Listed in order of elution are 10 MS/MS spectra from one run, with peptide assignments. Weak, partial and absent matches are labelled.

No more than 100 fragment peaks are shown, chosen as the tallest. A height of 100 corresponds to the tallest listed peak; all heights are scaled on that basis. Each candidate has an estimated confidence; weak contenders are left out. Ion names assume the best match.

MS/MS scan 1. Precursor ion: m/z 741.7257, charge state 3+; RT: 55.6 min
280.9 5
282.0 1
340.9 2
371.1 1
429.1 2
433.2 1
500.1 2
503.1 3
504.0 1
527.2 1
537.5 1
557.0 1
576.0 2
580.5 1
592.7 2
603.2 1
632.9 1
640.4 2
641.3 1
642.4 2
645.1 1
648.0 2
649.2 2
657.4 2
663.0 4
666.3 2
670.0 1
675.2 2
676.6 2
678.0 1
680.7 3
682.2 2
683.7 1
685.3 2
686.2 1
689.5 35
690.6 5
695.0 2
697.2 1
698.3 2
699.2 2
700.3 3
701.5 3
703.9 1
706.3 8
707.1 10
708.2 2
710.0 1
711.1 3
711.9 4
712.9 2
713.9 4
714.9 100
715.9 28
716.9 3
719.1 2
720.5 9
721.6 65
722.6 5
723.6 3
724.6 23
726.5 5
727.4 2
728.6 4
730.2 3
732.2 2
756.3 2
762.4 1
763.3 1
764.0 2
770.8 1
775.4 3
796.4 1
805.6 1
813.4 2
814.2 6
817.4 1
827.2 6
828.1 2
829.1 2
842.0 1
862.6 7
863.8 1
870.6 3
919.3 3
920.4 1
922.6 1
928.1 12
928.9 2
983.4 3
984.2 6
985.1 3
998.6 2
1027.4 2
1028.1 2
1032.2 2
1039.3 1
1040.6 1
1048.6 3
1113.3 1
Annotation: 700.3 = b6, 756.3 = y7, 862.6 = y16²⁺
Shortlist: {"(+57.02)-LSEIAELKDQLVAGEHSQAK": "fairly high"}
Bond coverage: 3 of 19
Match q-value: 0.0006
Measured neutral mass: 2222.155 Da
Stretches of unproven order: L1-I4, A5-E6, L7-A13, G14-K20

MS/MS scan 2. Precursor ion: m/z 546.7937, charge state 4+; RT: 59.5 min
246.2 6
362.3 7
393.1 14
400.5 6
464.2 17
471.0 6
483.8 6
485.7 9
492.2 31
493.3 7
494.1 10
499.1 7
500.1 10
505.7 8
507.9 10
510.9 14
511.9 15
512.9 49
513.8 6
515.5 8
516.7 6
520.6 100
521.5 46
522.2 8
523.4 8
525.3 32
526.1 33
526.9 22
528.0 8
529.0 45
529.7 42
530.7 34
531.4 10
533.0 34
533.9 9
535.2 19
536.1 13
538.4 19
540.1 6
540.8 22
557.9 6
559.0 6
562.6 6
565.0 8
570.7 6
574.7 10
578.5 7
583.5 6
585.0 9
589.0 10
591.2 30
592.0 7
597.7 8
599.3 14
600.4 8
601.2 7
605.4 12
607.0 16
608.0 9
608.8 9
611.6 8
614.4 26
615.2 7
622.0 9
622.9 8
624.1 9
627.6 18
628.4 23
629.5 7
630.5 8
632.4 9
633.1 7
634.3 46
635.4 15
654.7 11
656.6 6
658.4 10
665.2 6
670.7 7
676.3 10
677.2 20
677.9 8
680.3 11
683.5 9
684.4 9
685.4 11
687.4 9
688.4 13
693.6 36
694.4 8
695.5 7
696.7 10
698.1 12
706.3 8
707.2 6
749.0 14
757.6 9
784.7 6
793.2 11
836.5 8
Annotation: 393.1 = y3, 464.2 = y4, 529.0 = y13³⁺, 634.3 = y16³⁺, 693.6 = y11²⁺, 706.3 = y6, 757.6 = y12²⁺, 793.2 = y13²⁺, 836.5 = y14²⁺
Shortlist: {"(+57.02)-VKEVSAQWDHLKELAAFR": "low"}
Measured neutral mass: 2183.146 Da

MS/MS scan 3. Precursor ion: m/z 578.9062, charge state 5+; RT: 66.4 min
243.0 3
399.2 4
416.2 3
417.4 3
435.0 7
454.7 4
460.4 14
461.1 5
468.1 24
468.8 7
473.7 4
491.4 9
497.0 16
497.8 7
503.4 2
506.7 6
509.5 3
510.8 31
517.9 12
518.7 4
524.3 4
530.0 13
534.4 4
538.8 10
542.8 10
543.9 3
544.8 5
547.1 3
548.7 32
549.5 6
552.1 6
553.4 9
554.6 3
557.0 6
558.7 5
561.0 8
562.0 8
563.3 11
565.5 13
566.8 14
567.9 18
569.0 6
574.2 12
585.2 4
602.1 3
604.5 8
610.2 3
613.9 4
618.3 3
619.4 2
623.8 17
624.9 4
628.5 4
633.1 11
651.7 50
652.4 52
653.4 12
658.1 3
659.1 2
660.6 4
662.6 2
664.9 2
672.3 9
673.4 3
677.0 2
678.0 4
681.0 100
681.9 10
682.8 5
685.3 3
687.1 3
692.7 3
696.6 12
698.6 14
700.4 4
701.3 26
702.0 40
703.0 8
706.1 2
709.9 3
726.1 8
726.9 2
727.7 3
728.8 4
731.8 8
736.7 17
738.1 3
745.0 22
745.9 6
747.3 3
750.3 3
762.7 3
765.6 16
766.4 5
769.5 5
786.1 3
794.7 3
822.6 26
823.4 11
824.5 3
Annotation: 460.4 = y8²⁺, 510.8 = b14³⁺, 517.9 = y9²⁺, 548.7 = b15³⁺, 567.9 = b10²⁺, 623.8 = y11²⁺, 681.0 = y12²⁺, 698.6 = y19³⁺ or b6, 701.3 = b13²⁺, 745.0 = y13²⁺, 747.3 = y6, 765.6 = b14²⁺, 822.6 = b15²⁺
Shortlist: {"RLEGELVAHEPAVQNVLDTAESLRDK via the M+1 peak": "medium", "RLEGELVAHEPAVQN(+0.98)VLDTAESLRDK": "very low"}
Measured neutral mass: 2889.495 Da (M+1 peak)

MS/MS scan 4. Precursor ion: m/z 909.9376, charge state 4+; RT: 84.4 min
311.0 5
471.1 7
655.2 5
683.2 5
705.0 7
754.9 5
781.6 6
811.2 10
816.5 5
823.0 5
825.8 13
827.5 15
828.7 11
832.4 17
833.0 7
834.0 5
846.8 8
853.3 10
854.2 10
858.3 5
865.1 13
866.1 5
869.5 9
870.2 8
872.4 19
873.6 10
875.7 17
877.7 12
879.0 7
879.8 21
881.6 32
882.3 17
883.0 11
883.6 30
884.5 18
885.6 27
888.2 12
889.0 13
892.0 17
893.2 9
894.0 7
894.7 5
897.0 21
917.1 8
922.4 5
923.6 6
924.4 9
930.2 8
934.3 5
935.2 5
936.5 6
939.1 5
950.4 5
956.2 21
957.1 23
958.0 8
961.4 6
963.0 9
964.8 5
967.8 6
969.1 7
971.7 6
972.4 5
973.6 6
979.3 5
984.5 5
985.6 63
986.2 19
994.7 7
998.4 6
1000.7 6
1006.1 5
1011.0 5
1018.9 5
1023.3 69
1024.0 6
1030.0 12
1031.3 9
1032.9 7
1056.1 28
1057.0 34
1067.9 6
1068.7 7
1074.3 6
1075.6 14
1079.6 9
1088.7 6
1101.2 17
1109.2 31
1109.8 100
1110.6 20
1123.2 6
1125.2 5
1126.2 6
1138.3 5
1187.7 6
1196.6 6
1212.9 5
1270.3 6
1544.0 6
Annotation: 311.0 = b2, 471.1 = b3, 683.2 = b5, 853.3 = b7-H2O, 879.8 = b15²⁺ or y23³⁺, 956.2 = y25³⁺, 985.6 = y26³⁺, 1023.3 = y27³⁺, 1056.1 = y28³⁺, 1109.2 = y29³⁺
Shortlist: {"FYC(+57.02)VLSTEASEEDLNRLDSEAC(+57.02)EVLFSKPVK via the M+1 peak": "medium"}
Measured neutral mass: 3635.721 Da (M+1 peak)

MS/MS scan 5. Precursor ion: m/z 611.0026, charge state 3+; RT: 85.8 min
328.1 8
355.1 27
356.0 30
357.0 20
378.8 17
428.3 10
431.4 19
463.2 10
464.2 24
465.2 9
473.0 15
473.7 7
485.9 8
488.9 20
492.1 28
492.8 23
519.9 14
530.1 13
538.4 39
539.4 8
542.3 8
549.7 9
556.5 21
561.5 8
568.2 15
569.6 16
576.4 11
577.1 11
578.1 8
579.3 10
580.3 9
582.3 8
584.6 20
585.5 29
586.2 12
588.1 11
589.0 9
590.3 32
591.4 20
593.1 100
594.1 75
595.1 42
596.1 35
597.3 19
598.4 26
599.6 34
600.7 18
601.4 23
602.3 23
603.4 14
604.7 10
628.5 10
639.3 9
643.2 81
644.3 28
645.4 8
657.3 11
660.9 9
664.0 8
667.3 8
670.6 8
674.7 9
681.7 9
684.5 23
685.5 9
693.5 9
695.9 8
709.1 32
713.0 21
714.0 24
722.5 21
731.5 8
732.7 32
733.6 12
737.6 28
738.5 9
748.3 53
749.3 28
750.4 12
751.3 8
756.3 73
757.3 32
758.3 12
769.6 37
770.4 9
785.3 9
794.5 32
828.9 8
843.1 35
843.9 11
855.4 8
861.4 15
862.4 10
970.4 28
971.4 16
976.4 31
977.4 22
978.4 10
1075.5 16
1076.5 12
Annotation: 328.1 = b2, 378.8 = b6²⁺, 428.3 = b7²⁺, 431.4 = y7²⁺, 464.2 = y4, 465.2 = y4 M+1, 485.9 = b8²⁺, 488.9 = y8²⁺, 530.1 = b4, 538.4 = y9²⁺, 542.3 = b9²⁺, 601.4 = y5, 643.2 = b5, 644.3 = b5 M+1, 684.5 = b11²⁺, 713.0 = b12²⁺, 748.3 = y6, 749.3 = y6 M+1, 756.3 = b6, 757.3 = b6 M+1, 769.6 = b13²⁺, 843.1 = b14²⁺, 855.4 = b7, 861.4 = y7, 862.4 = y7 M+1, 970.4 = b8, 971.4 = b8 M+1, 976.4 = y8, 977.4 = y8 M+1, 1075.5 = y9, 1076.5 = y9 M+1
Shortlist: {"(+57.02)-RNDSIIVDIFHGLFK": "medium"}
Measured neutral mass: 1829.986 Da

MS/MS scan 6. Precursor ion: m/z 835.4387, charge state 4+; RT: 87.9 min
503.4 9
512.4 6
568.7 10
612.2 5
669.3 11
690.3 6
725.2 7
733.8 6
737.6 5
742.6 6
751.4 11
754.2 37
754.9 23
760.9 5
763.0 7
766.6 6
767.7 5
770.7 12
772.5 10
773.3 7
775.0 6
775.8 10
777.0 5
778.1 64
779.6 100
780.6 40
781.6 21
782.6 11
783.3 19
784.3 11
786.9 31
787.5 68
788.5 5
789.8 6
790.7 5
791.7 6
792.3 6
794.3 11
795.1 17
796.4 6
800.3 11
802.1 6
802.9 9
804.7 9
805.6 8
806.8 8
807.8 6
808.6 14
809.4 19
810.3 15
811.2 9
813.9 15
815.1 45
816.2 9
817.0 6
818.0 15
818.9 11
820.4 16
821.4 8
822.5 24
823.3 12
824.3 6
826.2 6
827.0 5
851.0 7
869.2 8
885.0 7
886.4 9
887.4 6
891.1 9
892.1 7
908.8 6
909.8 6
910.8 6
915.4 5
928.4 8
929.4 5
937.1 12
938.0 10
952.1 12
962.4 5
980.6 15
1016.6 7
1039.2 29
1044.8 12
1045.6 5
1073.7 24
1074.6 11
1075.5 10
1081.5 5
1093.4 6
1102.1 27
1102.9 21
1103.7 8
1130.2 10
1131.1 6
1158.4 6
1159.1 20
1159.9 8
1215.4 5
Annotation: 612.2 = b5, 851.0 = y14²⁺, 886.4 = y15²⁺, 937.1 = y16²⁺, 980.6 = y17²⁺, 1044.8 = y18²⁺, 1102.1 = y19²⁺
Shortlist: {"IRVENPNSLLDQSTALLTLWVD(+57.02)REGENAK": "very low", "IRVENPNSLLDQSTALLTLWVDRE(+57.02)GENAK": "very low", "IRVENPNSLLDQSTALLTLWVDREGE(+57.02)NAK": "very low"}
Measured neutral mass: 3337.726 Da

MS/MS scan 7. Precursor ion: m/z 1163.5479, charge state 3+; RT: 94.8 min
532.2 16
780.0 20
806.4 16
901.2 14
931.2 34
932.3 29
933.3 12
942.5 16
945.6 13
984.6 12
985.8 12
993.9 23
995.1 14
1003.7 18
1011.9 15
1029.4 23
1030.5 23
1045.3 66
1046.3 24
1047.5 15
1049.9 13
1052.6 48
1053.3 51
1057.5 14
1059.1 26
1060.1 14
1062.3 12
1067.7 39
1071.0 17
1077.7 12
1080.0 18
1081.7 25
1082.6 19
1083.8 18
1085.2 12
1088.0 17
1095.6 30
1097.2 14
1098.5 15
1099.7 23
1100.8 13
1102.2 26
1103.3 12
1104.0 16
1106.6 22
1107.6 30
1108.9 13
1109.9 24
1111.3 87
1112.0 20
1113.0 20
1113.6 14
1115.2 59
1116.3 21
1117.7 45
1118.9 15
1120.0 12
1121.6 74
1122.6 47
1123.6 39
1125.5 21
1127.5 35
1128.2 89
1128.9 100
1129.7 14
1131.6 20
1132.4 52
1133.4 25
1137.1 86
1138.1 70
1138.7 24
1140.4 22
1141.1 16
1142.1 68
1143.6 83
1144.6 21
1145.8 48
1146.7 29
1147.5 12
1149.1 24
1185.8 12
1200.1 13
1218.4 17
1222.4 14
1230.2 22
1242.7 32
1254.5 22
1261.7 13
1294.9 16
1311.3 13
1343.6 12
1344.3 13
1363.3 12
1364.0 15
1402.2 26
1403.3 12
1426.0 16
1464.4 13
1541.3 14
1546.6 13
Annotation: 532.2 = y4, 931.2 = y8 or y17²⁺, 945.6 = b17²⁺, 1045.3 = y9, 1046.3 = y9 M+1, 1088.0 = b20²⁺, 1230.2 = y22²⁺, 1364.0 = b26²⁺
Shortlist: {"TAVPADN(+0.98)SC(+57.02)LFTSVYYVVEGGVLNPAC(+57.02)APEMR": "low"}
Measured neutral mass: 3487.622 Da

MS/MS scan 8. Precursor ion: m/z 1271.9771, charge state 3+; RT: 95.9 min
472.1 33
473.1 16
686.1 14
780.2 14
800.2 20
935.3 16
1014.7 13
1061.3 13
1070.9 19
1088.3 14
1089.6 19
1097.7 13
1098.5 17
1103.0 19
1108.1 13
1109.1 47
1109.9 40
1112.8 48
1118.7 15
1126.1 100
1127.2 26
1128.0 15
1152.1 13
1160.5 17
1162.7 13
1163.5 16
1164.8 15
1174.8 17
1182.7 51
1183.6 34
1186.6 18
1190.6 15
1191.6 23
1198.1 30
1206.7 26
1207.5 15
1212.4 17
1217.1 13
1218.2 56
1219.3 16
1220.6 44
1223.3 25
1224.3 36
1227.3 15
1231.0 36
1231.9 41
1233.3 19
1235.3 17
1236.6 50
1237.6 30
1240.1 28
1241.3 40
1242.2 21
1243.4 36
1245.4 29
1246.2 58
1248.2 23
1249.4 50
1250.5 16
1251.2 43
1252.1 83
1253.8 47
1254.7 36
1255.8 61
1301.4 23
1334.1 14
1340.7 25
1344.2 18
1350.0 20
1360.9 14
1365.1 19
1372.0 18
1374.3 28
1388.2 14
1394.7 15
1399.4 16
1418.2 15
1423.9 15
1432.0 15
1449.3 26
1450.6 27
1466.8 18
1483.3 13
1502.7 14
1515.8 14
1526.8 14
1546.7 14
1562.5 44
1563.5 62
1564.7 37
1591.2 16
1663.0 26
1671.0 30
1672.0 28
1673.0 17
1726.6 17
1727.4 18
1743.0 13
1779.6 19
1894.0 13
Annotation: 472.1 = y4, 780.2 = b6, 1126.1 = y20²⁺, 1182.7 = y21²⁺, 1233.3 = y22²⁺, 1340.7 = y24²⁺, 1562.5 = b13, 1591.2 = y28²⁺
Shortlist: {"NQFQDFPEQLTTLPALETINLEENEIVDVPVEK via the M+1 peak": "medium"}
Measured neutral mass: 3812.909 Da (M+1 peak)

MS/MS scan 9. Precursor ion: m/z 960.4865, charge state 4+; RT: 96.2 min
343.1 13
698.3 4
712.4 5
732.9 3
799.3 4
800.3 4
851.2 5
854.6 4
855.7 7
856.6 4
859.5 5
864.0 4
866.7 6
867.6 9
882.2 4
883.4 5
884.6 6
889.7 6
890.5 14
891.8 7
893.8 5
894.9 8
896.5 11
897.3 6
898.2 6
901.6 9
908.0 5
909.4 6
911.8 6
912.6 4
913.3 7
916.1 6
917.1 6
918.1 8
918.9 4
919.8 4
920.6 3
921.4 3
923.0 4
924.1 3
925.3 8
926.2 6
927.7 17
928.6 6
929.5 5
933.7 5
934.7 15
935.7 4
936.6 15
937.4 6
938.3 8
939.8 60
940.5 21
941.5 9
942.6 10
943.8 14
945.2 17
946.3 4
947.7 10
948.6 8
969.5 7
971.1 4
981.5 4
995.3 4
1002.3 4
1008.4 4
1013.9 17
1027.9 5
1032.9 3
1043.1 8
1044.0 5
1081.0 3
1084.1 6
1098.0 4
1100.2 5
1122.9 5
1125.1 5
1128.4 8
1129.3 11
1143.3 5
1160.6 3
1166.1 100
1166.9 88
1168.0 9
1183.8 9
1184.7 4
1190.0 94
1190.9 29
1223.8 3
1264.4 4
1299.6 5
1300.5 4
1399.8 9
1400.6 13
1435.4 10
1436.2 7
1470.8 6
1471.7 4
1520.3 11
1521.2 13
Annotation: 343.1 = y3, 712.4 = y6, 969.5 = y9, 1399.8 = b26²⁺, 1435.4 = b27²⁺, 1470.8 = b28²⁺, 1520.3 = b29²⁺
Shortlist: {"APGQLEC(+57.02)ETAIAALNSC(+57.02)LRDLDQASLAAVSQQLAPR via the M+1 peak": "low"}
Measured neutral mass: 3837.917 Da (M+1 peak)

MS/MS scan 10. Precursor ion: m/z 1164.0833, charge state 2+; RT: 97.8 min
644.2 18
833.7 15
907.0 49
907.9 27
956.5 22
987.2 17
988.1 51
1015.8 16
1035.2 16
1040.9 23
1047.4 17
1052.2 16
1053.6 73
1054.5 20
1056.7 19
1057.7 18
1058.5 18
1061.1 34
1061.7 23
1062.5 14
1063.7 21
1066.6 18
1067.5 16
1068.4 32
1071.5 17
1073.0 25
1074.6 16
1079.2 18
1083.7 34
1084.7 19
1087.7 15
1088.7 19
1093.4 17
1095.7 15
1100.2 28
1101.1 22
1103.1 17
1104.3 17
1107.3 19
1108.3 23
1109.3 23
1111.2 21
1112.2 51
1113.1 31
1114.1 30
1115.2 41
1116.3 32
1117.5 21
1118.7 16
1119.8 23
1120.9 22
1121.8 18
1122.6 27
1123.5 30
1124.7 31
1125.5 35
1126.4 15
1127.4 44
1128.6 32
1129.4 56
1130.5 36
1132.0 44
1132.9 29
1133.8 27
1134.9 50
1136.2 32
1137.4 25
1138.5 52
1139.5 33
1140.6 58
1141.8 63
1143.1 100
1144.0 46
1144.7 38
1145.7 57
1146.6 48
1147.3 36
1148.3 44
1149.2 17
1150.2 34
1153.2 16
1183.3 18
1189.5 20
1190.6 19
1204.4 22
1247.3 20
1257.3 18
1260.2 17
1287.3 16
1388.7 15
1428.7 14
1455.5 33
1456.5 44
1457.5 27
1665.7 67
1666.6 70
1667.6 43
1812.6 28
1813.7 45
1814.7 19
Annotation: none
Shortlist: unidentified
Measured neutral mass: 2326.152 Da

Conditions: The sample was digested using trypsin. Precursors were fragmented using CID. Expect fragment mass errors of up to 0.5 m/z.